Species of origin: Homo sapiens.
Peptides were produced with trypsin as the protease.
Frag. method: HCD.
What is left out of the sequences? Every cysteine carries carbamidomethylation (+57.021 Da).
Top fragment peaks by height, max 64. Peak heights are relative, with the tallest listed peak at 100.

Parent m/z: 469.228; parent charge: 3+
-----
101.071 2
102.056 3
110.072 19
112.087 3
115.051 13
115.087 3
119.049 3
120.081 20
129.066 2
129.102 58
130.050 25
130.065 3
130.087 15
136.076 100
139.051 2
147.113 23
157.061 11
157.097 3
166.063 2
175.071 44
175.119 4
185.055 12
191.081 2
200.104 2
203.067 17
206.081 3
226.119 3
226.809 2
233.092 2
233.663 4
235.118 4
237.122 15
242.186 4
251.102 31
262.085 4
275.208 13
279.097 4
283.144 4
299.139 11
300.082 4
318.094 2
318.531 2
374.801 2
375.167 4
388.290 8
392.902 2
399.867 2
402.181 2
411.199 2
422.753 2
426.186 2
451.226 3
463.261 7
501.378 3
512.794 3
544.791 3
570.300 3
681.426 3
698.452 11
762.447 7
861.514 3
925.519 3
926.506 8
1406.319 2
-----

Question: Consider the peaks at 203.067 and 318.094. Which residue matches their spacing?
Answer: Measured gap 115.027 versus residue mass 115.027: a match to aspartate (D).

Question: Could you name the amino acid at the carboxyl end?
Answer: Lysine (K).

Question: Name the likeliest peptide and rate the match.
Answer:
1. DSDYYNM(ox)LLKK, probability 99%

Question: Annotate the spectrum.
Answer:
mz,ion
129.102,y1-H2O
130.087,y1-NH3
136.076,imm(Y)
147.113,y1
175.071,a2
185.055,b2-H2O
203.067,b2
242.186,int(LK)
251.102,int(DY-CO)
262.085,int(NM(ox))
275.208,y2
279.097,int(DY)
300.082,b3-H2O
318.094,b3
375.167,int(NM(ox)L)
388.290,y3
463.261,y7^2
501.378,y4
512.794,y8-CH4SO^2
544.791,y8^2
698.452,y6-CH4SO
762.447,y6
861.514,y7-CH4SO
925.519,y7